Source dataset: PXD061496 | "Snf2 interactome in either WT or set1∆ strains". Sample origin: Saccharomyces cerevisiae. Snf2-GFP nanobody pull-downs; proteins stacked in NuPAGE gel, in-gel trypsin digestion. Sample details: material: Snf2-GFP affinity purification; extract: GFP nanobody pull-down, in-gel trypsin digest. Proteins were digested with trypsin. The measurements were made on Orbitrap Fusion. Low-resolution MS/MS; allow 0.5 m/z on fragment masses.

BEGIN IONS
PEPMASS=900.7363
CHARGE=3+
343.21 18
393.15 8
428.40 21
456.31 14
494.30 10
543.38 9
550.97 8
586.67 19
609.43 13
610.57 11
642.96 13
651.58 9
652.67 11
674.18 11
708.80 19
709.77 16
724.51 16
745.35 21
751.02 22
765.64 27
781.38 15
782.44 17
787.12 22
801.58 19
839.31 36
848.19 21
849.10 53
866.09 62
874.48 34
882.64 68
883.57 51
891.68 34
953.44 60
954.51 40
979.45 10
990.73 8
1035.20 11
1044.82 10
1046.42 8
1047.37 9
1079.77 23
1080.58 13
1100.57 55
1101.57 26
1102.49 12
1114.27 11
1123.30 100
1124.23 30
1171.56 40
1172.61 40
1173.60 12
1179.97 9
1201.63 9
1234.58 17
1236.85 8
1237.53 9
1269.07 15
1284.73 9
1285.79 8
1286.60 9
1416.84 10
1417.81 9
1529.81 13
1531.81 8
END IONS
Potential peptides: {"INN(+0.98)ISAEDRADTDLAM(+15.99)NDDDFLSK": "45%", "IN(+0.98)NISAEDRADTDLAM(+15.99)NDDDFLSK": "45%"}
Taxon: Saccharomyces cerevisiae; Measured neutral mass: 2699.187 Da
Fragment ions (first sequence): 494.30: y4 | 609.43: y5 | 724.51: y6 | 839.31: y7 | 953.44: y8 | 1100.57: y9 | 550.97: y9(2+) | 1171.56: y10 | 1284.73: y11 | 751.02: y13(2+) | 979.45: y17(2+) | 1079.77: y19(2+) | 1123.30: y20(2+) | 1179.97: y21(2+) | 787.12: y21(3+) | 1237.53: y22(2+) | 343.21: b3 | 456.31: b4 | 651.58: b12(2+) | 1416.84: b13 | 708.80: b13(2+) | 1529.81: b14 | 765.64: b14(2+) | 874.48: b16(2+) | 1046.42: b19(2+) | 1035.20: y18-18(2+) | 543.38: b5 or b10(2+) | 954.51: y8 M+1 | 1101.57: y9 M+1 | 1285.79: y11 M+1 | 1417.81: b13 M+1